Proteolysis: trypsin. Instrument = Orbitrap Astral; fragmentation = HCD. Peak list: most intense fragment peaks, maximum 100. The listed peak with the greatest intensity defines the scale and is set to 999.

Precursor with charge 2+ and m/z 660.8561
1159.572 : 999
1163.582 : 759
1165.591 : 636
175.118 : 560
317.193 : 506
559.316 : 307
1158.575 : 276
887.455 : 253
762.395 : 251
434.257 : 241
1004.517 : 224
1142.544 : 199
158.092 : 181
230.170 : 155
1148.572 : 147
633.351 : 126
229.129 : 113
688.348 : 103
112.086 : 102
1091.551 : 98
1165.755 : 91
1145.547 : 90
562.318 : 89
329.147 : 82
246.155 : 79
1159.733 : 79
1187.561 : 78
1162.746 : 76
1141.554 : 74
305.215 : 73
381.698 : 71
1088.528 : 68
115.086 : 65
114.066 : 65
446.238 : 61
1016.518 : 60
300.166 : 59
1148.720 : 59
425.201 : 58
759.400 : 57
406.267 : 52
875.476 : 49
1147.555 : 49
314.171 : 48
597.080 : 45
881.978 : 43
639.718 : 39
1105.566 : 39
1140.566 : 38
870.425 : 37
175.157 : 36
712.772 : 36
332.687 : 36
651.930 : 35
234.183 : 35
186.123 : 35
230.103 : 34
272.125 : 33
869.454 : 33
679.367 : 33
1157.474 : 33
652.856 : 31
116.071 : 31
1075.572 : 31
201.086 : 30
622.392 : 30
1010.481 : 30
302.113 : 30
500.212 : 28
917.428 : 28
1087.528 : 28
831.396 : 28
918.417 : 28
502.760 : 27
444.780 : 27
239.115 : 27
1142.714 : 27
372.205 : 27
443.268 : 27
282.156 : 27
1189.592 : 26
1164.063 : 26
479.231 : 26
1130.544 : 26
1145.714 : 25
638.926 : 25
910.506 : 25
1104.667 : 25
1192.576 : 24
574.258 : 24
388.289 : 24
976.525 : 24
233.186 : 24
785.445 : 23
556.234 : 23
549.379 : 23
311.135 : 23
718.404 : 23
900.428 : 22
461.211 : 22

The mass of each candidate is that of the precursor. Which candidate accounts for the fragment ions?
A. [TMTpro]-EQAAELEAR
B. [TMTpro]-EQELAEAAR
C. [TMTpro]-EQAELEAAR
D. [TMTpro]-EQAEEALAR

C
How many b and y ions does each candidate match? 8 for A, 11 for B, 14 for C and 10 for D.

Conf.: confident
Fragment ions: 175.118: y1, 317.193: y3, 559.316: y5, 887.455: y8, 762.395: b4, 434.257: b1, 1004.517: b6, 158.092: y1-NH3, 633.351: b3, 229.129: y2-NH3, 112.086: immonium R-NH3, 562.318: b2, 329.147: internal QAE, 246.155: y2, 305.215: tag ion, 446.238: y4, 300.166: y3-NH3, 759.400: y7, 406.267: a1, 875.476: b5, 314.171: internal AEL, 870.425: y8-NH3, 272.125: internal EAA, 869.454: y8-H2O, 1075.572: b7, 976.525: a6, 311.135: internal QAE-H2O